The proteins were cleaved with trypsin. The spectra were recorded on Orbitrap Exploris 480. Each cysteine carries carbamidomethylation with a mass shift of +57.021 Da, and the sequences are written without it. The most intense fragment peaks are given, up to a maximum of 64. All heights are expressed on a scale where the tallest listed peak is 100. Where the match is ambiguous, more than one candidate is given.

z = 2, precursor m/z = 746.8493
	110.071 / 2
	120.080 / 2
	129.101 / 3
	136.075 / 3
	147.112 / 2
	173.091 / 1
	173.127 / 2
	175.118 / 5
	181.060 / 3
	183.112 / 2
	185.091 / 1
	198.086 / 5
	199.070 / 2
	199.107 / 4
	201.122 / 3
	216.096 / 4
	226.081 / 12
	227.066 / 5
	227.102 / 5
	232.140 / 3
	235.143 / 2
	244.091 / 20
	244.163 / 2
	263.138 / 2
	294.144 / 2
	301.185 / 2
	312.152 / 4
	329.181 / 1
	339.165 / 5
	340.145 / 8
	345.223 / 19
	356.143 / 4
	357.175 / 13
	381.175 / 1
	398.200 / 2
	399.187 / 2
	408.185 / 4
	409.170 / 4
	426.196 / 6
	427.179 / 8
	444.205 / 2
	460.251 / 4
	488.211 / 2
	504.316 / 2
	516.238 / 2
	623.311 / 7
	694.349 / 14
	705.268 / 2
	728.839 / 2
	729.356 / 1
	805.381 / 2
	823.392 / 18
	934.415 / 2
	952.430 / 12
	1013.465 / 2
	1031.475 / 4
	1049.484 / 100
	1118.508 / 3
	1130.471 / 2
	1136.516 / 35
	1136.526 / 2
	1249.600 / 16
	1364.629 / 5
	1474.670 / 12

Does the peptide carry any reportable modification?
No.

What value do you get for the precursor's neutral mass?
1491.684 Da, found by subtracting 1.00728 from the m/z and multiplying the difference by 2.

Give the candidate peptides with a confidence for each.
QDLSPEEAYDLGR (almost certain, 99%)

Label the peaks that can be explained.
1049.484 -> y9 | 244.091 -> b2 | 345.223 -> y3 | 823.392 -> y7 | 1249.600 -> y11 | 694.349 -> y6 | 357.175 -> b3 | 952.430 -> y8 | 226.081 -> b2-H2O | 427.179 -> b4-NH3 | 340.145 -> b3-NH3 | 623.311 -> y5 | 426.196 -> b4-H2O | 227.102 -> internal-PE | 339.165 -> b3-H2O | 227.066 -> b2-NH3 | 1364.629 -> y12 | 175.118 -> y1 | 460.251 -> y4 | 199.107 -> internal-PE-CO | 216.096 -> a2 | 1031.475 -> y9-H2O | 356.143 -> internal-PEE | 136.075 -> immonium Y | 1118.508 -> y10-H2O | 232.140 -> y2 | 201.122 -> internal-LS | 805.381 -> y7-H2O | 705.268 -> internal-PEEAYD | 516.238 -> y9-H2O++ | 444.205 -> b4 | 173.127 -> internal-LS-CO | 183.112 -> internal-LS-H2O | 934.415 -> y8-H2O | 1136.526 -> y10 | 329.181 -> a3 | 185.091 -> internal-SP

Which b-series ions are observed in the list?
b2, b3 and b4.